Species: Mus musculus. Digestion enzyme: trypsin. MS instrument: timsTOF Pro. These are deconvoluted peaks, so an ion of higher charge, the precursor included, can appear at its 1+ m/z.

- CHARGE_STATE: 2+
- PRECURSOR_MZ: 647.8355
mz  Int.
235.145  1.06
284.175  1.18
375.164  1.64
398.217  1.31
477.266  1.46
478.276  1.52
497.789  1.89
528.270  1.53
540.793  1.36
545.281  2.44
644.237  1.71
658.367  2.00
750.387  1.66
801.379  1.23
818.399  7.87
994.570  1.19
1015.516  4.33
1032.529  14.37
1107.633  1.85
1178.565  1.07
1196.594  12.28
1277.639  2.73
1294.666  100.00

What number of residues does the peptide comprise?
9 residues in total.

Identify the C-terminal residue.
K, lysine.

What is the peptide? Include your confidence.
VYK(hib)C(cam)LFNHK - 0.90

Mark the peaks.
1294.67 precursor+, 1032.53 y7+, 818.40 y6+, 1015.52 y7-NH3+, 545.28 y4+, 658.37 y5+, 750.39 b5+, 477.27 b3+, 398.22 y3+, 801.38 y6-NH3+, 284.18 y2+, 1178.57 y8-NH3+, 235.15 a2+

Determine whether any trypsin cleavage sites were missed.
No.

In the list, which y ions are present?
y2, y3, y4, y5, y6 and y7.